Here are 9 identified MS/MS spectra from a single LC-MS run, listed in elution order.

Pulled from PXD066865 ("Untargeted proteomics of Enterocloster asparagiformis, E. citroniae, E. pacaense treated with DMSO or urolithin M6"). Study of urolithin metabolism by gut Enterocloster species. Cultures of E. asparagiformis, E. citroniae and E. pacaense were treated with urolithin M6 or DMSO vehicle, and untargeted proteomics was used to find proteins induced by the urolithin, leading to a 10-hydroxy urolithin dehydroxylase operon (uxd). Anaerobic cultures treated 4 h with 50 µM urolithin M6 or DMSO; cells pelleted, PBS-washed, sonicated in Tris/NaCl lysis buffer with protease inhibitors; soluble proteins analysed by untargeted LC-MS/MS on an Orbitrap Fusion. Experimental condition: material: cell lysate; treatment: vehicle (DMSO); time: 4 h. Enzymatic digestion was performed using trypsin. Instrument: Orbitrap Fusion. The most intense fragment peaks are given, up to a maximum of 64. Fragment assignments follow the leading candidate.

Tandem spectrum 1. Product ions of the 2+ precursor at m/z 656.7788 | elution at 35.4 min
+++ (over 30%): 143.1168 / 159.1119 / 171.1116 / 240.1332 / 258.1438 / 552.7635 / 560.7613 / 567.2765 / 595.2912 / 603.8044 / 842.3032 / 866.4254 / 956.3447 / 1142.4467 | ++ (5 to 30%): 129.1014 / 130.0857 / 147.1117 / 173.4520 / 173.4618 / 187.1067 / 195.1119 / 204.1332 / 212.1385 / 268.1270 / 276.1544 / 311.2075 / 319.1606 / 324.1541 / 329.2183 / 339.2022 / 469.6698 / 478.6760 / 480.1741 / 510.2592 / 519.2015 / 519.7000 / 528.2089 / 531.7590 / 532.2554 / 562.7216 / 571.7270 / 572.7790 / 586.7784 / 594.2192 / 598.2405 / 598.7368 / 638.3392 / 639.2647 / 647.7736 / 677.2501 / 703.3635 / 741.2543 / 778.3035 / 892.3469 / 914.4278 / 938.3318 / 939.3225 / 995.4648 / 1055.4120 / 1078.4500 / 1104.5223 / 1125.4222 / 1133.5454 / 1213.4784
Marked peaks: 147.11 y1 +K, 204.13 y2 +G, 319.16 y3 +D, 480.17 y4 +C[+58.0055], 594.22 y5 +N, 741.25 y6 +M[+15.9949], 842.30 y7 +T, 956.34 y8 +N, 478.68 y8++, 1055.41 y9 +V, 528.21 y9++, 1142.45 y10 +S, 571.73 y10++, 1213.48 y11 +A, 171.11 b2 +VA, 258.14 b3 +S, 129.10 y1-H2O, 130.09 y1-NH3, 187.11 y2-NH3, 677.25 y6-CH4SO, 778.30 y7-CH4SO, 892.35 y8-CH4SO, 938.33 y8-H2O, 939.32 y8-NH3, 469.67 y8-H2O++, 519.20 y9-H2O++, 519.70 y9-NH3++, 1078.45 y10-CH4SO, 1125.42 y10-NH3, 562.72 y10-H2O++, 598.24 y11-H2O++, 598.74 y11-NH3++, 240.13 b3-H2O, 339.20 b4-H2O, 143.12 a2, 647.77 precursor-H2O++
Peptide matches:
- VASVNTM[+15.9949]NC[+58.0055]DGK (0.90)

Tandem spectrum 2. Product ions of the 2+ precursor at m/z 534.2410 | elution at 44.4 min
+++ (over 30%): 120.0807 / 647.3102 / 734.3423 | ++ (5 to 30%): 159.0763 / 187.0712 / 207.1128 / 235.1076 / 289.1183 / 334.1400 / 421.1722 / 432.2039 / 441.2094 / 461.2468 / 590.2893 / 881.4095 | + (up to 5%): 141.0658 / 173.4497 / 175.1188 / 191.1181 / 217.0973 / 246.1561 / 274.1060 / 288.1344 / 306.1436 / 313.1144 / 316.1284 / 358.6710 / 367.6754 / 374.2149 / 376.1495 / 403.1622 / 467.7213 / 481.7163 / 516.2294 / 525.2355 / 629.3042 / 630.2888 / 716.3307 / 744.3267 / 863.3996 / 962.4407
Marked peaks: 175.12 y1 +R, 246.16 y2 +A, 374.21 y3 +Q, 461.25 y4 +S, 590.29 y5 +E, 647.31 y6 +G, 734.34 y7 +S, 367.68 y7++, 881.41 y8 +F, 441.21 y8++, 187.07 b2 +DA, 334.14 b3 +F, 421.17 b4 +S, 629.30 y6-H2O, 630.29 y6-NH3, 716.33 y7-H2O, 358.67 y7-H2O++, 863.40 y8-H2O, 432.20 y8-H2O++, 467.72 y9-H2O++, 316.13 b3-H2O, 403.16 b4-H2O, 159.08 a2, 306.14 a3, 525.24 precursor-H2O++, 207.11 int FS-CO, 217.10 int FS-H2O, 235.11 int FS, 274.11 int SGE, 120.08 immonium F
Peptide matches:
- DAFSGESQAR (0.99)

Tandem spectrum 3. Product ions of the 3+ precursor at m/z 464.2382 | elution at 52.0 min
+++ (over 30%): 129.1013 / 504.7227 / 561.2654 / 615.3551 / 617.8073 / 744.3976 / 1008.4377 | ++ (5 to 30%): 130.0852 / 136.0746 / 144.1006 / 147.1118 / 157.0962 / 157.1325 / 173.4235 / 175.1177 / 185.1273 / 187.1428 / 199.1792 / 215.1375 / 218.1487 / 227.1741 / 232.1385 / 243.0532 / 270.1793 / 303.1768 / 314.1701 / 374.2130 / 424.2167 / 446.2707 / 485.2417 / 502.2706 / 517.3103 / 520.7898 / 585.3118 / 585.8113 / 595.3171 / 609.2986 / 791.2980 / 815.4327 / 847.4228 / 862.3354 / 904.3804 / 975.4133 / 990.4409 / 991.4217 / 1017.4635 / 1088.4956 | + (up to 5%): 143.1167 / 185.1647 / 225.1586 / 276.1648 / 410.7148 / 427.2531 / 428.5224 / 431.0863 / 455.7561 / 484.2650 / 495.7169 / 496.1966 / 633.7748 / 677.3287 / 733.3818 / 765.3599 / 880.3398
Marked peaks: 147.11 y1 +K, 218.15 y2 +A, 733.38 y6, 847.42 y7 +N, 424.22 y7++, 1008.44 y8 +C[+58.0055], 504.72 y8++, 561.27 y9++ +I, 617.81 y10++ +L, 157.10 b2 +GV, 270.18 b3 +L, 130.09 y1-NH3, 991.42 y8-NH3, 495.72 y8-H2O++, 609.30 y10-NH3++, 129.10 a2, 199.18 int LI-CO, 227.17 int LI
Peptide matches:
- GVLIC[+58.0055]NTREEAK (0.90)

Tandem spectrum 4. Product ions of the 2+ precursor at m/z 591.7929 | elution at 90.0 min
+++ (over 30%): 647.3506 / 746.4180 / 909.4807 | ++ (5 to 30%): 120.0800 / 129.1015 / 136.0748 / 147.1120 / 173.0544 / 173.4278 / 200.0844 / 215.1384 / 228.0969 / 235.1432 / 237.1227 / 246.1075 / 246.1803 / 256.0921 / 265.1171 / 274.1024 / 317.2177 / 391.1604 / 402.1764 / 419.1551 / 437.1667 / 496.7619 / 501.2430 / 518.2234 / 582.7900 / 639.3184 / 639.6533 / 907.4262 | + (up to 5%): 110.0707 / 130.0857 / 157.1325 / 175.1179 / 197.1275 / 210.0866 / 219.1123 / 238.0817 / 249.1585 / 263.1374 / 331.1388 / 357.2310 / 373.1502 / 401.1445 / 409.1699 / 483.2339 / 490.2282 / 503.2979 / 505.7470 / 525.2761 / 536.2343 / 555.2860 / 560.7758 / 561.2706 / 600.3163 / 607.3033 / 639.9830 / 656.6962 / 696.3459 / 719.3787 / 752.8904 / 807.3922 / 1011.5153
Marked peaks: 147.11 y1 +K, 246.18 y2 +V, 317.22 y3 +A, 503.30 y4 +W, 647.35 y6 +GS, 746.42 y7 +V, 909.48 y8 +Y, 173.05 b2 +DG, 274.10 b3 +T, 437.17 b4 +Y, 536.23 b5 +V, 129.10 y1-H2O, 130.09 y1-NH3, 496.76 y9-H2O++, 525.28 y10-H2O++, 256.09 b3-H2O, 419.16 b4-H2O, 518.22 b5-H2O, 246.11 a3, 409.17 a4, 582.79 precursor-H2O++, 235.14 int YV-CO, 237.12 int TY-CO, 263.14 int YV, 265.12 int TY, 331.14 int GSW, 402.18 int GSWA, 136.07 immonium Y
Peptide matches:
- DGTYVGSWAVK (0.99)

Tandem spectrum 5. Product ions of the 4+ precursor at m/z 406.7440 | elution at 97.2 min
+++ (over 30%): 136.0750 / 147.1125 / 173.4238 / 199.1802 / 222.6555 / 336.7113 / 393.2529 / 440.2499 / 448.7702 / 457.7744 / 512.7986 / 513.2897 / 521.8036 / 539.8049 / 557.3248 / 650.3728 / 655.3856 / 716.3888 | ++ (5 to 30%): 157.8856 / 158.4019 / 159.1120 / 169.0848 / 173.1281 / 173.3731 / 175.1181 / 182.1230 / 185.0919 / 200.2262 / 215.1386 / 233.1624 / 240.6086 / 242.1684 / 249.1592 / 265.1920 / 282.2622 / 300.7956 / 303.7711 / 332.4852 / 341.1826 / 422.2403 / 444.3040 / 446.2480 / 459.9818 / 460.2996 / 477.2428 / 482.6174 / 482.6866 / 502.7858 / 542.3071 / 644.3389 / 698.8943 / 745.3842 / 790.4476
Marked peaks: 175.12 y1 +R, 444.30 y3 +RI, 222.66 y3++, 336.71 y5++ +ID, 393.25 y6++ +I, 457.77 y7++ +E, 521.80 y8++ +Q, 557.32 y9++ +A, 650.37 y11++ +SV, 698.89 y12++ +P, 542.31 y4-NH3, 655.39 y5-NH3, 448.77 y7-H2O++, 512.80 y8-H2O++, 513.29 y8-NH3++, 185.09 int PS
Peptide matches:
- VKPSVAQEIIDRIR (0.99)

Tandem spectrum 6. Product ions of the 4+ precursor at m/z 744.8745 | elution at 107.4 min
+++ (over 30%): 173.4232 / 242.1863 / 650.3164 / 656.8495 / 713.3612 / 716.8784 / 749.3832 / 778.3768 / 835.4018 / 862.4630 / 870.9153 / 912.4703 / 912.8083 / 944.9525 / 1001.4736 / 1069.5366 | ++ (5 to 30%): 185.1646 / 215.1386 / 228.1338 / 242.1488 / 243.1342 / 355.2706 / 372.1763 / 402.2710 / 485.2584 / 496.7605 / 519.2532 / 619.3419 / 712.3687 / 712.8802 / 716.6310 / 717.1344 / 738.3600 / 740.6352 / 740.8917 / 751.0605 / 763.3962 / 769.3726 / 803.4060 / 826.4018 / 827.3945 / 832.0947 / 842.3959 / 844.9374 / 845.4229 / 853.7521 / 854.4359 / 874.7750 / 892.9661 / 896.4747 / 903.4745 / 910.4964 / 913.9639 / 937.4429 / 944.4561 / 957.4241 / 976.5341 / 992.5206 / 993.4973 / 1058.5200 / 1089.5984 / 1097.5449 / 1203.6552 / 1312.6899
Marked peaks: 402.27 y4, 903.47 y9, 778.38 y15++, 519.25 y15+++, 835.40 y16++ +N, 870.92 y17++ +A, 944.46 y18++ +F, 1001.47 y19++ +N, 650.32 b6, 749.38 b7 +V, 862.46 b8 +I, 1089.60 b10 +IN, 242.19 y2-H2O, 769.37 y15-H2O++, 826.40 y16-H2O++, 944.95 y18++ isotope
Peptide matches:
- SGKYDVVIINFANPDM[+15.9949]VGHTGVEDAAIK (0.90)

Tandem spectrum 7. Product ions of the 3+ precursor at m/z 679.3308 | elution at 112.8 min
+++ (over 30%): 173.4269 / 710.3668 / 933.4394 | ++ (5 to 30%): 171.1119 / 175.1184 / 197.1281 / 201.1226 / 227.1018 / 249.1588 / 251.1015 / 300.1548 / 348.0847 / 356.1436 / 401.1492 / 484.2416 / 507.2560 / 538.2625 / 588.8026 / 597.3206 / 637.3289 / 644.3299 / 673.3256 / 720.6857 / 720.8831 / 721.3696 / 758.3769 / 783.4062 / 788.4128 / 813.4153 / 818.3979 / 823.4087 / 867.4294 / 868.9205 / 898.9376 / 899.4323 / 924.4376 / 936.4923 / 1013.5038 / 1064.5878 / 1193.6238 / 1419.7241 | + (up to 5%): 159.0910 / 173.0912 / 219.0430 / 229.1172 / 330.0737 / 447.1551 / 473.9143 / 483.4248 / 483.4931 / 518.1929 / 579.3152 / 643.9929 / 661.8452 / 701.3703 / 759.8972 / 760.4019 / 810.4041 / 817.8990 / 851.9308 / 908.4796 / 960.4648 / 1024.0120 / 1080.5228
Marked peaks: 175.12 y1 +R, 538.26 y4 +SFE, 637.33 y5 +V, 823.41 y6 +W, 936.49 y7 +I, 1064.59 y8 +K, 1193.62 y9 +E, 597.32 y9++, 661.85 y10++ +E, 1419.72 y11 +P, 710.37 y11++, 759.90 y12++ +V, 788.41 y13++ +G, 868.92 y14++ +C[+58.0055], 933.44 y15++ +E, 171.11 b2 +AV, 300.15 b3 +E, 518.19 b5 +C[+58.0055]G, 588.80 y9-NH3++, 701.37 y11-H2O++, 924.44 y15-H2O++, 673.33 precursor-H2O+++, 197.13 int VP, 201.12 int VE-CO, 219.04 int C[+58.0055]G, 227.10 int PE, 229.12 int VE, 330.07 int EC[+58.0055]G-H2O, 348.08 int EC[+58.0055]G, 356.14 int PEE, 447.16 int VEC[+58.0055]G, 484.24 int PEEK, 783.41 int PEEKIW, 159.09 immonium W, 760.40 y12++ isotope
Peptide matches:
- AVEC[+58.0055]GVPEEKIWVSFER (0.90)

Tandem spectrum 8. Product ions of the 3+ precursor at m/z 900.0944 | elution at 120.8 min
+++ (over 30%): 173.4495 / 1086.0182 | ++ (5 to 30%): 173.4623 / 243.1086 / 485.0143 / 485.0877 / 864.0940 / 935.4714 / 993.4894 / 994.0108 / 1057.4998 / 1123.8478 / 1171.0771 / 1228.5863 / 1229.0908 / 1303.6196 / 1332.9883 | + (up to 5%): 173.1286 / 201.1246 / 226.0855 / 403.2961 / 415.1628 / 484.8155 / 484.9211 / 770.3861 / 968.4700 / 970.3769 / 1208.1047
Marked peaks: 935.47 y16++, 1057.50 y18++ +ED, 1086.02 y19++ +G, 1171.08 y21++ +GI, 1228.59 y22++ +D, 243.11 b2 +NQ, 415.16 b4 +DG, 226.09 b2-NH3, 1229.09 y22++ isotope
Peptide matches:
- NQDGIGEDELLVVSFGTSYNDNRR (0.90)

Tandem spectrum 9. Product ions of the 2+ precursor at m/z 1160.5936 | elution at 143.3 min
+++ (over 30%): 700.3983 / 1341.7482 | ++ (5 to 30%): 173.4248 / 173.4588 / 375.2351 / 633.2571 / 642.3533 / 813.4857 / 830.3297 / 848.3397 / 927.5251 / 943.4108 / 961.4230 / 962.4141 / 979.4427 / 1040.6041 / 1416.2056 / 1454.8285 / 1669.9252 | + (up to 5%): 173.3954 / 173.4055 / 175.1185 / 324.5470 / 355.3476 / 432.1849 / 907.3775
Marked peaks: 175.12 y1 +R, 375.24 y3 +SL, 700.40 y6 +PLD, 813.49 y7 +I, 927.53 y8 +N, 1040.60 y9 +I, 1341.75 y12 +PGF, 1454.83 y13 +I, 1669.93 y16 +GGT, 979.44 b10, 633.26 b6-H2O, 848.34 b9-H2O, 961.42 b10-H2O
Peptide matches:
- TEGEYAGGTIPGFINIPLDSLR (0.90)